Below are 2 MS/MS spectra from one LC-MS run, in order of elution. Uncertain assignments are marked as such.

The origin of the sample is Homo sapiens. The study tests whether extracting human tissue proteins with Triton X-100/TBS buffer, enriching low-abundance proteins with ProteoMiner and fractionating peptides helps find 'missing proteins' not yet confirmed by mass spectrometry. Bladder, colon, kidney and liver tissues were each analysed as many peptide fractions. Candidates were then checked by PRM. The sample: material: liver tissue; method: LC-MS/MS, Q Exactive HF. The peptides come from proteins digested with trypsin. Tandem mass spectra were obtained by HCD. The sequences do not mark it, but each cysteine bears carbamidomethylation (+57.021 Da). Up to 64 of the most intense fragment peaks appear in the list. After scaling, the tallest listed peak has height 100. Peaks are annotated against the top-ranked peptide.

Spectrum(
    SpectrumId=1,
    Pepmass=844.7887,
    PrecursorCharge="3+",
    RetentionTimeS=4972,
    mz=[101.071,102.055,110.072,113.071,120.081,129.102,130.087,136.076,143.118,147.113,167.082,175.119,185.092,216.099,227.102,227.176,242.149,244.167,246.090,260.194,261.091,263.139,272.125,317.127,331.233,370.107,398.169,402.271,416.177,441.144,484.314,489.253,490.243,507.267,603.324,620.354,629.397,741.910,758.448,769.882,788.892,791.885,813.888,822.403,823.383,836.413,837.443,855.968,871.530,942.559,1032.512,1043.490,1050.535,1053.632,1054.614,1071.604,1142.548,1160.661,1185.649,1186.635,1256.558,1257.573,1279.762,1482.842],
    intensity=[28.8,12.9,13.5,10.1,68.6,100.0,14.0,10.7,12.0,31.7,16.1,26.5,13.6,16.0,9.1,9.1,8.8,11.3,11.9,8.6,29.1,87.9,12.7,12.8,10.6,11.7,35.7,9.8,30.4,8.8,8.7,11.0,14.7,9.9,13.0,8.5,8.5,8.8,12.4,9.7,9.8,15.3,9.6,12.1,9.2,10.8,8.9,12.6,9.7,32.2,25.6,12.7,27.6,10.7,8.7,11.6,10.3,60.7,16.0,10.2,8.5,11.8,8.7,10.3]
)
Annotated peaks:
  147.113 y1
  260.194 y2
  331.233 y3
  402.271 y4
  629.397 y6
  758.448 y7
  871.530 y8
  942.559 y9
  1071.604 y10
  1185.649 y11
  741.910 y14++
  507.267 b4
  620.354 b5
  1050.535 b9
  129.102 y1-H2O
  130.087 y1-NH3
  489.253 b4-H2O
  490.243 b4-NH3
  603.324 b5-NH3
  1032.512 b9-H2O
  822.403 b15-H2O++
  101.071 a1
  102.055 E immonium
  110.072 H immonium
Suggested sequence: QHLQIQSSQPSLNEAIQ(+0.98)NLAAIK
Estimated confidence: very likely
PTMs: deamidation on Q17; Precursor error: +3.9 ppm; Intensity explained: 39%

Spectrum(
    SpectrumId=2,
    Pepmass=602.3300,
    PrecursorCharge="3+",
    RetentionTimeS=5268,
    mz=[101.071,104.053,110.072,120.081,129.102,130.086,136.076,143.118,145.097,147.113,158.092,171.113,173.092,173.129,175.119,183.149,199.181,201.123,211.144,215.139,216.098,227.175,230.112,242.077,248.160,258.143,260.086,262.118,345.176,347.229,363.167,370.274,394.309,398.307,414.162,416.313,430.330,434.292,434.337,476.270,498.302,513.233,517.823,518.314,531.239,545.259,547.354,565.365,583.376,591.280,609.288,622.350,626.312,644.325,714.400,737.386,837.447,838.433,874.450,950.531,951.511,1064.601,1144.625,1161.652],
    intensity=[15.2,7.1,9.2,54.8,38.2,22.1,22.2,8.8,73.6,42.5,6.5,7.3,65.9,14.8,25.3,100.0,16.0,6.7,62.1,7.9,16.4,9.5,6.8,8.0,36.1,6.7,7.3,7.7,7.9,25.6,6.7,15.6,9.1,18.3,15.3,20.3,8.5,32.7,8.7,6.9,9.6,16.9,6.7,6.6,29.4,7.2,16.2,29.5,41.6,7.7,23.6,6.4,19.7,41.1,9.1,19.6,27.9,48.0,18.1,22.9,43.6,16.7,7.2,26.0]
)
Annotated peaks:
  147.113 y1
  248.160 y2
  347.229 y3
  622.350 y5
  737.386 y6
  838.433 y7
  951.511 y8
  1064.601 y9
  1161.652 y10
  173.092 b2
  531.239 b6
  644.325 b7
  129.102 y1-H2O
  130.086 y1-NH3
  1144.625 y10-NH3
  513.233 b6-H2O
  626.312 b7-H2O
  145.097 a2
  143.118 internal-AV-CO
  171.113 internal-AV
  173.129 internal-VT-CO
  183.149 internal-IP-CO
  199.181 internal-LL-CO
  201.123 internal-VT
  211.144 internal-IP
  215.139 internal-LT
  227.175 internal-LL
  242.077 internal-DSG-H2O
  258.143 internal-SGI
  260.086 internal-DSG
  101.071 Q immonium
  120.081 F immonium
Suggested sequence: TAVDSGIPLLTN(+0.98)FQVTK
Estimated confidence: toss-up
Next best: TAVDSGIPLLTNFQ(+0.98)VTK - toss-up
These differ only in where the modification sits.